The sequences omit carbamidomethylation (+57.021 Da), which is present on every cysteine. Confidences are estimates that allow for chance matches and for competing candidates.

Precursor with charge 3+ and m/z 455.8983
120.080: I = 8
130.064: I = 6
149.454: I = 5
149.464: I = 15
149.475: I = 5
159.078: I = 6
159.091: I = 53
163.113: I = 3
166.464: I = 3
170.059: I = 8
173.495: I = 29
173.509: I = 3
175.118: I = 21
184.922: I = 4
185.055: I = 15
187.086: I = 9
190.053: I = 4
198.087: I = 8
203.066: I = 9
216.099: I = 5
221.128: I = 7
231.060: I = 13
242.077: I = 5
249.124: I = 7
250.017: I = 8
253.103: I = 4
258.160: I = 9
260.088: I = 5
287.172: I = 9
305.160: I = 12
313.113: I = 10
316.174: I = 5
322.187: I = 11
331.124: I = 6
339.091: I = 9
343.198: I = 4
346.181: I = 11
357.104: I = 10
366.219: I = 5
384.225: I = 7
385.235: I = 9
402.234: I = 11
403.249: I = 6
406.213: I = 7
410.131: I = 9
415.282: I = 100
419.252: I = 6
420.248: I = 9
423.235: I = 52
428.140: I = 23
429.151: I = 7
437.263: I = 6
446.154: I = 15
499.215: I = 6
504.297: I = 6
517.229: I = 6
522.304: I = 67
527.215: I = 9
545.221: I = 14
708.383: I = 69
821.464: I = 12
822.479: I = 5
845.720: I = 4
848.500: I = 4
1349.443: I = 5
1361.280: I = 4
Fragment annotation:
175.118 y1 +R
322.187 y2 +F
423.235 y3 +T
522.304 y4 +V
708.383 y5 +W
821.464 y6 +I
231.060 b2 +DD
446.154 b5 +GSA
545.221 b6 +V
305.160 y2-NH3
406.213 y3-NH3
504.297 y4-H2O
346.181 y5-NH3 2+
402.234 y6-H2O 2+
357.104 b4-H2O
428.140 b5-H2O
527.215 b6-H2O
203.066 a2
260.088 a3
517.229 a6
198.087 int(GSA-H2O)
216.099 int(GSA)
221.128 int(TF-CO)
249.124 int(TF)
331.124 int(DGSA)
120.080 Imm-F
159.091 Imm-W
Candidates, best first:
1. DDGSAVIWVTFR [0.99]
Calculated mass: 1364.6725 Da
Intensity explained: 56%
Backbone bonds with an ion: 8 of 11
Protein: Coactosin-like protein (Cotl1, Q9CQI6)
Protein positions: 19-30
Species: Mus musculus
Precursor neutral mass: 1364.673 Da

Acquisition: Material from Mus musculus was analysed. Proteins were digested with trypsin. The peptide ions were fragmented by HCD; the mass spectrometer was Orbitrap Fusion Lumos.